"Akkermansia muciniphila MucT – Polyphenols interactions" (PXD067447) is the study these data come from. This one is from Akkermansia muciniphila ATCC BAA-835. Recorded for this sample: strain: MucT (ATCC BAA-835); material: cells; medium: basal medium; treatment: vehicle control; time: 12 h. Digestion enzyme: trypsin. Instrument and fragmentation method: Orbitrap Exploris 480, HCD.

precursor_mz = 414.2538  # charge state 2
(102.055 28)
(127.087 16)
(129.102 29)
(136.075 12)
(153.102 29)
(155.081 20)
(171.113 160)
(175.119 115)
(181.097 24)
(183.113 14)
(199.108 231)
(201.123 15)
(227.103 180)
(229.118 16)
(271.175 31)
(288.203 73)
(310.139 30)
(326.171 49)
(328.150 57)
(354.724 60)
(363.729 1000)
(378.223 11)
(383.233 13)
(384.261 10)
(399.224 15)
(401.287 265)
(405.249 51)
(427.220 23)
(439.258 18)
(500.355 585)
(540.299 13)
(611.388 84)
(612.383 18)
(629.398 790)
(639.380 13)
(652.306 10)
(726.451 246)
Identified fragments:
y1 175.119
y2 288.203
y3 401.287
y4 500.355
y5 629.398
y6 726.451
y6++ 363.729
b2 199.108
b3 328.150
b4 427.220
b5 540.299
y2-NH3 271.175
y3-NH3 384.261
y5-H2O 611.388
y6-H2O++ 354.724
b2-H2O 181.097
b3-H2O 310.139
a2 171.113
a4 399.224
p-H2O++ 405.249
internal EV-CO 201.123
internal PE 227.103
internal EV 229.118
internal PEV 326.171
internal PEVI 439.258
imm. E 102.055
Candidates: {"TPEVIIR": 0.99}
PTMs: none
Formula: C37H66N10O11
Calculated monoisotopic mass: 826.4913 Da
Matched intensity: 96%
Cleavages seen: 6 of 6
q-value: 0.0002
Organism: Akkermansia muciniphila
Precursor neutral mass: 826.493 Da
Residues the ladder does not order: none